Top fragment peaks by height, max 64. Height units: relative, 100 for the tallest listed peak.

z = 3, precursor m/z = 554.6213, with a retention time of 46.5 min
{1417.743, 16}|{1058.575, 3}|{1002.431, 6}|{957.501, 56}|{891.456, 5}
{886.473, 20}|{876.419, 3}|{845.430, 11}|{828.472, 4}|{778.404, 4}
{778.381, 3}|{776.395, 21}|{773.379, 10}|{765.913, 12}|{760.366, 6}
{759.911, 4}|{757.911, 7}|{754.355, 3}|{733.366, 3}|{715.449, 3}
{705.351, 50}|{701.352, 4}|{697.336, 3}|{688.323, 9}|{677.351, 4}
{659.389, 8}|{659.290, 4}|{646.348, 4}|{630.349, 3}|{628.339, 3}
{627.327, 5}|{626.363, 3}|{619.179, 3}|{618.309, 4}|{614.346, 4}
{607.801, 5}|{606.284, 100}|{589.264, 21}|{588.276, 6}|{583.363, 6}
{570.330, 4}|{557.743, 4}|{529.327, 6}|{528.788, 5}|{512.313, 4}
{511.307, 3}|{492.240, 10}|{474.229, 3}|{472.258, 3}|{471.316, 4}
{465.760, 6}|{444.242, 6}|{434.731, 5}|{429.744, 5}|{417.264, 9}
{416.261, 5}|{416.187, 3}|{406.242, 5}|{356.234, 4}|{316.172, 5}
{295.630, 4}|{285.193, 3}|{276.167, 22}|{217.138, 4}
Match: MLGKVDELAVNTDTR (high, 99%)
PTMs: none; Monoisotopic mass: 1660.8454 Da; Precursor mass error: -2.0 ppm; Cleavages seen: 9 of 14; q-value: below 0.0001; Protein's organism: Flavobacterium johnsoniae; Observed mass: 1660.842 Da
Ions assigned: 217.14 a2, 276.17 y2, 285.19 int(GKV), 434.73 b8-H2O++, 474.23 y4-H2O, 492.24 y4, 511.31 b5-H2O, 528.79 b10++, 529.33 b5, 588.28 y5-H2O, 589.26 y5-NH3, 606.28 y5, 607.80 y11-H2O++, 627.33 b6-NH3, 688.32 y6-NH3, 705.35 y6, 765.91 y14++, 773.38 b7, 776.40 y7, 886.47 b8, 957.50 b9, 1417.74 y13

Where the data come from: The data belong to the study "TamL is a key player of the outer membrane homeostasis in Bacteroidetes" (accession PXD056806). Species of origin: Flavobacterium johnsoniae. Conditions of this sample: medium: CYE medium. For digestion, trypsin was used. MS used: timsTOF Pro.